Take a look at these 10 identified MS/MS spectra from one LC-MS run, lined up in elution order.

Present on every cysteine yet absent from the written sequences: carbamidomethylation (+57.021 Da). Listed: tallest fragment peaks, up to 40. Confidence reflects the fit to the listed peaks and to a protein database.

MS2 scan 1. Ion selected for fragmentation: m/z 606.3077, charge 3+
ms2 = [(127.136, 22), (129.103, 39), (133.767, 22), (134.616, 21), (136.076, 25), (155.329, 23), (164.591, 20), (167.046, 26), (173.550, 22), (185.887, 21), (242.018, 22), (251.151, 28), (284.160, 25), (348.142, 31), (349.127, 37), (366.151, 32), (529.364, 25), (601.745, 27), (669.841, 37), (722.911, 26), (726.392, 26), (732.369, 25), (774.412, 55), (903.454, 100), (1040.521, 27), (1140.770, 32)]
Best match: NNHLVGAAHEELQQTR
Estimated probability: 90%
Modified residues: none
Peak labels: 251.151 = internal HL; 348.142 = b3-H2O; 349.127 = b3-NH3; 366.151 = b3; 669.841 = y12^2+; 726.392 = y13^2+; 774.412 = y6; 903.454 = y7; 1040.521 = y8

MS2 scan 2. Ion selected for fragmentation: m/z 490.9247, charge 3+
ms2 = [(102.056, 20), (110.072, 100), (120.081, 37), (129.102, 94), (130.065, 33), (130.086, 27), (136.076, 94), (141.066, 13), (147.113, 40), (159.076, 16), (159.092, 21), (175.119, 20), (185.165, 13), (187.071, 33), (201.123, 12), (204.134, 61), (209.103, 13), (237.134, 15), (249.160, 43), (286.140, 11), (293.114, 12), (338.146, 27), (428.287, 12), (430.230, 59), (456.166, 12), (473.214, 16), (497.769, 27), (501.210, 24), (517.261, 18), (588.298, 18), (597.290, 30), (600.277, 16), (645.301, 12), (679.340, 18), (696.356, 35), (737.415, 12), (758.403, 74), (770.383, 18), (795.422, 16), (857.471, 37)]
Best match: IYEAHVGIASPEGK
Estimated probability: 99%
Modified residues: none
Peak labels: 102.056 = E immonium; 110.072 = H immonium; 129.102 = y1-H2O; 130.086 = y1-NH3; 136.076 = Y immonium; 141.066 = internal AS-H2O; 147.113 = y1; 159.076 = internal AS; 187.071 = internal EG; 204.134 = y2; 209.103 = internal AH; 237.134 = internal HV; 249.160 = a2; 286.140 = y6-NH3^2+; 293.114 = internal YE; 338.146 = internal EAH; 430.230 = y4; 497.769 = y10^2+; 501.210 = internal YEAH; 517.261 = y5; 588.298 = y6; 679.340 = y13^2+; 758.403 = y8; 770.383 = b7; 857.471 = y9

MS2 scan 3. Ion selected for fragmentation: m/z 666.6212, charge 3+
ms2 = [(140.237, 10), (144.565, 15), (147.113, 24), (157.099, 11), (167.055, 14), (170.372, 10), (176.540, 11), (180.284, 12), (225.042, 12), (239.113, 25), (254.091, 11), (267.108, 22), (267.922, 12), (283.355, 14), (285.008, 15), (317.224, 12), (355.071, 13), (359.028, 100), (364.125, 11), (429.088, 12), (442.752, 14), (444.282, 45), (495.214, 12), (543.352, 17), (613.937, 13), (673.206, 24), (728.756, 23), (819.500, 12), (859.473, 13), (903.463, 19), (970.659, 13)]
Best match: HEDMCPSTHNMDVPSIK
Estimated probability: 90%
Modified residues: only the fixed ones
Peak labels: 147.113 = y1; 239.113 = a2; 267.108 = b2; 364.125 = b3-H2O; 444.282 = y4; 543.352 = y5; 673.206 = b5; 903.463 = y8

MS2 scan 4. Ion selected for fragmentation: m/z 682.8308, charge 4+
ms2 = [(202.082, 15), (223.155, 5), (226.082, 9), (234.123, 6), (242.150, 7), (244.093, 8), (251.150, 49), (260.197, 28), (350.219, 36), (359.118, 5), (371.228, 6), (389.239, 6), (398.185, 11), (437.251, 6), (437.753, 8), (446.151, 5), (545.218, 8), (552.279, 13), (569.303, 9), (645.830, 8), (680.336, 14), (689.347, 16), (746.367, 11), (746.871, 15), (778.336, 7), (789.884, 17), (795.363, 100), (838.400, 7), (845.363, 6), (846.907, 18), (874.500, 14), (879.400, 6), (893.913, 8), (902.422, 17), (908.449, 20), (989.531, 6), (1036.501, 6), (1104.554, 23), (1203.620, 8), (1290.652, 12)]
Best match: IHVSDQDLQNSNSSVDDSRLEELK
Estimated probability: 99%
Modified residues: none
Peak labels: 202.082 = internal NS; 223.155 = a2; 242.150 = internal LQ; 244.093 = internal DQ; 251.150 = b2; 260.197 = y2; 350.219 = b3; 359.118 = internal DQD; 371.228 = y3-H2O; 389.239 = y3; 398.185 = b7^2+; 437.251 = b4; 437.753 = y7^2+; 446.151 = internal SDQD; 552.279 = b5; 645.830 = y11^2+; 680.336 = b6; 689.347 = y12^2+; 746.367 = y13^2+; 746.871 = y13^2+ isotope; 778.336 = b7-NH3; 789.884 = y14^2+; 795.363 = b7; 838.400 = y15-NH3^2+; 846.907 = y15^2+; 874.500 = y7; 902.422 = y16-NH3^2+; 908.449 = b8; 989.531 = y8; 1036.501 = b9; 1104.554 = y9; 1203.620 = y10; 1290.652 = y11

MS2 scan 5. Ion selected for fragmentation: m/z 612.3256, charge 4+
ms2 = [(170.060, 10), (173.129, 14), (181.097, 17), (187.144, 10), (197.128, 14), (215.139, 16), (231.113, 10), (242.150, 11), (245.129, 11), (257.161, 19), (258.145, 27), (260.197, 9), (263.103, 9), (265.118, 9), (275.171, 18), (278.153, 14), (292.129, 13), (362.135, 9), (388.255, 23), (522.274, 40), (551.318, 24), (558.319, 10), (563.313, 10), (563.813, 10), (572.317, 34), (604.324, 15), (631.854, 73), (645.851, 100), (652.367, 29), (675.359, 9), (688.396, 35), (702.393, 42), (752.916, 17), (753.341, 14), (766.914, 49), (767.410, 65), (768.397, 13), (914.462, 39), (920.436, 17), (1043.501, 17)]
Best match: RVPTVSRPYSFIEFDTYIQK
Estimated probability: 90%
Modified residues: none
Peak labels: 197.128 = internal VP; 242.150 = internal IQ; 257.161 = y2-H2O; 258.145 = y2-NH3; 263.103 = internal FD; 265.118 = internal TY; 275.171 = y2; 388.255 = y3; 551.318 = y4; 563.313 = b10-H2O^2+; 563.813 = b10-H2O^2+ isotope; 572.317 = b10^2+; 645.851 = b11^2+; 652.367 = y5; 702.393 = b12^2+; 766.914 = b13^2+; 767.410 = b13^2+ isotope; 914.462 = y7; 1043.501 = y8

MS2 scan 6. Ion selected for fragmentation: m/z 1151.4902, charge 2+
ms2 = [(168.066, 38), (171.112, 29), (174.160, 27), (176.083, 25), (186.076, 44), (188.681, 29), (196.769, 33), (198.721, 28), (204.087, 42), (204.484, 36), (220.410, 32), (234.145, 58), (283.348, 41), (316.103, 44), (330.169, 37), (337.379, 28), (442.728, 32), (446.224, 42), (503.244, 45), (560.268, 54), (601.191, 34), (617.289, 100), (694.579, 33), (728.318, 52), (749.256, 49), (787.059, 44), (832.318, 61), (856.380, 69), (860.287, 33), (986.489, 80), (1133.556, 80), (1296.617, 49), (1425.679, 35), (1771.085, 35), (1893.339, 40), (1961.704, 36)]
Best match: IDCDNMEQYFIQQGGGPDSK
Estimated probability: 90%
Modified residues: only the fixed ones
Peak labels: 234.145 = y2; 446.224 = y4; 503.244 = y5; 560.268 = y6; 601.191 = b5-NH3; 617.289 = y7; 728.318 = y8-NH3; 749.256 = b6; 856.380 = y9-NH3; 860.287 = b7-H2O; 986.489 = y10; 1133.556 = y11; 1296.617 = y12

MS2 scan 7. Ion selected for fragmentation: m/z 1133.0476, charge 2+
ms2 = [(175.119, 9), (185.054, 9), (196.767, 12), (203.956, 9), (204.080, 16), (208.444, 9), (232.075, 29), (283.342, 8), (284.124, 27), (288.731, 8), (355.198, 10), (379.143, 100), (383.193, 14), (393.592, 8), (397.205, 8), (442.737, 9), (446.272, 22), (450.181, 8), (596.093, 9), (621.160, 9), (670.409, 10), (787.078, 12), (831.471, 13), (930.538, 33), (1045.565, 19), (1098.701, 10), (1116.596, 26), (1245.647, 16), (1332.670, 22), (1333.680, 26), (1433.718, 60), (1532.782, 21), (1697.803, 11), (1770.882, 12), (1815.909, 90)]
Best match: CAFAPADVTSEADVQSAVSLAR
Estimated probability: 99%
Modified residues: only the fixed ones
Peak labels: 175.119 = y1; 204.080 = a2; 232.075 = b2; 284.124 = internal PAD; 379.143 = b3; 383.193 = internal PADV; 446.272 = y4; 450.181 = b4; 831.471 = y8; 930.538 = y9; 1045.565 = y10; 1116.596 = y11; 1245.647 = y12; 1332.670 = y13; 1333.680 = y13 isotope; 1433.718 = y14; 1532.782 = y15; 1815.909 = y18

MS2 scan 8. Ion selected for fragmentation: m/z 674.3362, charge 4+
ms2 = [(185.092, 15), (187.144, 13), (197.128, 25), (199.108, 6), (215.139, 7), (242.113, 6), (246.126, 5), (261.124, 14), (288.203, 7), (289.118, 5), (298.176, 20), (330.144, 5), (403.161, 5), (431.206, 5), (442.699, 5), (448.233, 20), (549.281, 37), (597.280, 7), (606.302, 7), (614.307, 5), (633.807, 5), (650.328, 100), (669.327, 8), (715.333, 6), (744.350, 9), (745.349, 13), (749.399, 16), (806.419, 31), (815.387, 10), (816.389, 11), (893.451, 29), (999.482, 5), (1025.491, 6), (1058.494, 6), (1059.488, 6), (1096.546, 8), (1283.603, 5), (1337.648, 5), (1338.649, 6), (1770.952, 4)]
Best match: LTTPSYGDLNHLVSATMSGVTTCLR
Estimated probability: 90%
Modified residues: only the fixed ones
Peak labels: 185.092 = internal PS; 187.144 = a2; 197.128 = b2-H2O; 199.108 = internal TP; 215.139 = b2; 288.203 = y2; 298.176 = b3-H2O; 431.206 = y3-NH3; 448.233 = y3; 549.281 = y4; 650.328 = y5; 749.399 = y6; 806.419 = y7; 893.451 = y8; 1283.603 = y12

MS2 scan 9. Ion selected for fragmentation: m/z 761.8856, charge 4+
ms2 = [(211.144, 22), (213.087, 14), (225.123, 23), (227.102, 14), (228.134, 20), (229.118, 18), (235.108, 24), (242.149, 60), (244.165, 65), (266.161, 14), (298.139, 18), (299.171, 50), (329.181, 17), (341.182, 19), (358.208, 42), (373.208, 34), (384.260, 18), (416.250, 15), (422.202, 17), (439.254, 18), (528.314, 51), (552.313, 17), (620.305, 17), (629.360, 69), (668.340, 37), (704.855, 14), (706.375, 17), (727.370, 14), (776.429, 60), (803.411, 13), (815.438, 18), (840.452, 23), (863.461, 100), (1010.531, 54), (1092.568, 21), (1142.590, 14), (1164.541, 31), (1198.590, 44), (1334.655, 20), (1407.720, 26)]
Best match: LQGLGTPGTWDHITQQIGMFSFTGLNPK
Estimated probability: 90%
Modified residues: none
Peak labels: 225.123 = b2-NH3; 228.134 = internal LN; 235.108 = internal FS; 242.149 = b2; 244.165 = y2; 299.171 = b3; 329.181 = internal GLGT; 341.182 = y3-NH3; 358.208 = y3; 528.314 = y5; 552.313 = b6-H2O; 629.360 = y6; 776.429 = y7; 803.411 = b15^2+; 863.461 = y8; 1010.531 = y9; 1198.590 = y11

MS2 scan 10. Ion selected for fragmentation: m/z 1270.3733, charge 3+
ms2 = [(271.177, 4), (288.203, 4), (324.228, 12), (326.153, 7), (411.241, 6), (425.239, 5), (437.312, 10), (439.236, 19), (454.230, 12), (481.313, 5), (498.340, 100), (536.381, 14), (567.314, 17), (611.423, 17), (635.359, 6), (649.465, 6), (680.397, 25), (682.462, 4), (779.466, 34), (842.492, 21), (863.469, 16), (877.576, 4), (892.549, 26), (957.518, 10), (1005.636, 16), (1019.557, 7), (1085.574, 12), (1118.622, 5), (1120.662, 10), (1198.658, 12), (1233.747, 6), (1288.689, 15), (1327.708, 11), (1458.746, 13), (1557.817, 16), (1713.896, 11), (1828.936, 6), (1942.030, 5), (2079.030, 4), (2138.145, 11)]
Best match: DQPIILVLLDIPPMLPVLDGVVMELQDCALPLLR
Estimated probability: 99%
Modified residues: only the fixed ones
Peak labels: 271.177 = y2-NH3; 288.203 = y2; 324.228 = internal PII; 326.153 = internal PPM; 425.239 = internal PVLD; 437.312 = internal PIIL; 439.236 = internal IPPM; 454.230 = b4; 481.313 = y4-NH3; 498.340 = y4; 536.381 = internal PIILV; 567.314 = b5; 611.423 = y5; 635.359 = internal PPMLPV; 649.465 = internal PIILVL; 680.397 = b6; 682.462 = y6; 779.466 = b7; 842.492 = y7; 892.549 = b8; 957.518 = y8; 1005.636 = b9; 1085.574 = y9; 1120.662 = b10; 1198.658 = y10; 1233.747 = b11; 1288.689 = y23^2+; 1327.708 = y11; 1458.746 = y12; 1557.817 = y13; 1713.896 = y15; 1828.936 = y16; 1942.030 = y17; 2138.145 = y19

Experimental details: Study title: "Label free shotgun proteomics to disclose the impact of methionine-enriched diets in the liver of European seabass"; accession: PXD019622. Derived from Dicentrarchus labrax. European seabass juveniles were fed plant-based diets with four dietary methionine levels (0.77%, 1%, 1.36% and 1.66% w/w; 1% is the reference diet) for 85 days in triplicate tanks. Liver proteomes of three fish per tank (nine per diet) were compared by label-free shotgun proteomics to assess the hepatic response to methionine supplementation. Liver protein extracted in urea/thiourea/CHAPS, 2-D cleanup, SP3 preparation, Trypsin/LysC digestion; nanoLC on 50 cm C18 EASY-Spray column coupled to Q Exactive, positive DDA top-10 HCD; TOP3 precursor-intensity label-free quantification. The sample: material: liver; time: 85 days of feeding. Proteolysis: trypsin. Measured on Q Exactive.